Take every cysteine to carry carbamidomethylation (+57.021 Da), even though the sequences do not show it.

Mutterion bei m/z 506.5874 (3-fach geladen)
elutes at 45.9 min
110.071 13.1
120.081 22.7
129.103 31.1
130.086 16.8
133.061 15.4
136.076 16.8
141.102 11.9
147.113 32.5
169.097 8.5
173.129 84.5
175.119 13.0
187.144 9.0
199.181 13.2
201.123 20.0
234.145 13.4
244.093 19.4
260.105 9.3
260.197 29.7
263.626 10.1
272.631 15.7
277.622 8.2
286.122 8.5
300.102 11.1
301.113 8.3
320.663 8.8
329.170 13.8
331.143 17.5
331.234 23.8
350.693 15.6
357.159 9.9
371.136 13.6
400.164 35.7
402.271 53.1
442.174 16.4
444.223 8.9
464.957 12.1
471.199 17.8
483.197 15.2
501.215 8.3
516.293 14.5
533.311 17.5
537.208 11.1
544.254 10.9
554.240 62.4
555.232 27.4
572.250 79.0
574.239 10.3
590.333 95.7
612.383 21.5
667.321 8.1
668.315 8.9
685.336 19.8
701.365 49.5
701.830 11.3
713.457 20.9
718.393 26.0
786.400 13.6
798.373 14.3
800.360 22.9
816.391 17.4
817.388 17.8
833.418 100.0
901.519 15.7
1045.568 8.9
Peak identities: y1 +K 147.113, y2 +L 260.197, y3 +A 331.234, y4 +A 402.271, y5 +M 533.311, y6 +G 590.333, y7 +Q 718.393, y8 +D 833.418, b2 +AP 169.097, b4 +GM 357.159, b5 +N 471.199, b6 +T 572.250, b7 +I 685.336, b8 +D 800.360, y1-H2O 129.103, y1-NH3 130.086, y7-NH3 701.365, y8-NH3 816.391, b6-H2O 554.240, b7-H2O 667.321, a2 141.102, a6 544.254, internal-DQ 244.093, internal-GMA 260.105, internal-PGM 286.122, internal-DQG 301.113, internal-GMAA 331.143, internal-PGMN 400.164, internal-PGMNT 501.215, y8-NH3+i 817.388
Match: APGMNTIDQGMAALK - secure
Modified residues: none; Monoisotopic mass: 1516.7378 Da; Precursor mass error: +1.7 ppm; Explained intensity: 61%; Backbone bonds with an ion: 12 of 14; Taxon: Homo sapiens; Measured neutral mass: 1516.740 Da

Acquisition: The sample analysed here came from Homo sapiens. Proteolytic enzyme: trypsin. Fragmentation mode: HCD.